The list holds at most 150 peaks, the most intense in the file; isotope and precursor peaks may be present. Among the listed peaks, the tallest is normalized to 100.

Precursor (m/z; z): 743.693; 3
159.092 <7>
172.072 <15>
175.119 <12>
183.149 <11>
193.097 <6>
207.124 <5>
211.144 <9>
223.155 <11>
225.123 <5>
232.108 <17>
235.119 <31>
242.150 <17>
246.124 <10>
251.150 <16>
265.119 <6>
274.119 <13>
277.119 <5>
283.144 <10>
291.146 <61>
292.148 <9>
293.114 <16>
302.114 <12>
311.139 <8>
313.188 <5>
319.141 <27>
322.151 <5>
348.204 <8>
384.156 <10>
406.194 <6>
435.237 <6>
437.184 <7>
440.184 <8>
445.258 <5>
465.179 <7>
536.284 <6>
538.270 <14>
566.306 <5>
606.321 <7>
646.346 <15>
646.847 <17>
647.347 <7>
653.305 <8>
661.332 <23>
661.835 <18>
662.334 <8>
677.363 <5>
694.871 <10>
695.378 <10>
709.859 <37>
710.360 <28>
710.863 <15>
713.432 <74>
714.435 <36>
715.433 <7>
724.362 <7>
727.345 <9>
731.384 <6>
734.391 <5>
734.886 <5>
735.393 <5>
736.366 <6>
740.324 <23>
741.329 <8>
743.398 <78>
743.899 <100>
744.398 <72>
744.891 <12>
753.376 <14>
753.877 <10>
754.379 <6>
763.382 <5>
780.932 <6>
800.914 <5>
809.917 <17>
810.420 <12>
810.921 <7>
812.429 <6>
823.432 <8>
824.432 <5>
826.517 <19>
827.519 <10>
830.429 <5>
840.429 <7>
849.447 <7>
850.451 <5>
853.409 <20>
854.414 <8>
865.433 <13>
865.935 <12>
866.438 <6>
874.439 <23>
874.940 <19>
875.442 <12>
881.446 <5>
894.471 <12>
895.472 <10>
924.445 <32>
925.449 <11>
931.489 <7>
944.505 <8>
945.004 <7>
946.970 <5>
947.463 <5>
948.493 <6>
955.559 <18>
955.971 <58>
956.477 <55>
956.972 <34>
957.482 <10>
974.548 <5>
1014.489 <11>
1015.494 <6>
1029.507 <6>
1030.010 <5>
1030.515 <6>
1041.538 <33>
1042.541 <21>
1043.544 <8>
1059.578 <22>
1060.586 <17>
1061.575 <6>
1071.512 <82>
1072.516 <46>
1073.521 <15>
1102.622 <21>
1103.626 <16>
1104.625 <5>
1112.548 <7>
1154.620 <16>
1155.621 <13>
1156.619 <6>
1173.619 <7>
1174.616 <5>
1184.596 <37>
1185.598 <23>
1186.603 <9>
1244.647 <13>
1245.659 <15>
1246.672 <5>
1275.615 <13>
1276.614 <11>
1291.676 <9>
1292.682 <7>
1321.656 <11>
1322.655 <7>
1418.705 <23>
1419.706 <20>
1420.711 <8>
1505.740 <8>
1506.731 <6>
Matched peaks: 175.12 [y1], 740.32 [y6], 853.41 [y7], 924.45 [y8], 1071.51 [y9], 1184.60 [y10], 1321.66 [y11], 661.33 [y11^2+], 1418.71 [y12], 709.86 [y12^2+], 1505.74 [y13], 753.38 [y13^2+], 809.92 [y14^2+], 874.44 [y15^2+], 955.97 [y16^2+], 1029.51 [y17^2+], 172.07 [b1], 319.14 [b2], 800.91 [y14-H2O^2+], 865.43 [y15-H2O^2+], 946.97 [y16-H2O^2+], 302.11 [b2-NH3], 465.18 [b3-NH3], 291.15 [a2], 207.12 [internal PH-CO], 223.16 [internal HI-CO], 235.12 [internal PH], 251.15 [internal HI], 265.12 [internal YE-CO], 283.14 [internal FY-CO], 293.11 [internal YE], 311.14 [internal FY], 322.15 [internal SPH], 348.20 [internal PHI], 435.24 [internal LSPH], 440.18 [internal FYE], 566.31 [internal PHIFA], 292.15 [a2 M+1], 661.84 [y11^2+ M+1], 662.33 [y11^2+ M+2], 710.36 [y12^2+ M+1], 710.86 [y12^2+ M+2], 741.33 [y6 M+1], 753.88 [y13^2+ M+1], 754.38 [y13^2+ M+2], 810.42 [y14^2+ M+1], 810.92 [y14^2+ M+2], 854.41 [y7 M+1], 865.94 [y15-H2O^2+ M+1], 866.44 [y15-H2O^2+ M+2], 874.94 [y15^2+ M+1], 875.44 [y15^2+ M+2], 925.45 [y8 M+1], 947.46 [y16-H2O^2+ M+1], 956.48 [y16^2+ M+1], 956.97 [y16^2+ M+2], 1030.01 [y17^2+ M+1], 1030.52 [y17^2+ M+2], 1072.52 [y9 M+1], 1073.52 [y9 M+2], 1185.60 [y10 M+1], 1186.60 [y10 M+2], 1322.66 [y11 M+1], 1419.71 [y12 M+1], 1420.71 [y12 M+2], 1506.73 [y13 M+1]
Likeliest peptide: (+57.02)-NFYELSPHIFALSDEAYR [75%]
Observed mass: 2228.057 Da

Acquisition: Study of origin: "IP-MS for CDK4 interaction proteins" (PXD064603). Sample: Homo sapiens. Recorded for this sample: strain: HEK-293T; material: cells; genotype: Flag empty vector; treatment: anti-Flag immunoprecipitation; time: 48 h after transfection; extract: Flag M2-agarose pull-down, SDS-PAGE. Cleavage enzyme: trypsin. The instrument in this experiment was Orbitrap Fusion Lumos; ions were fragmented by HCD.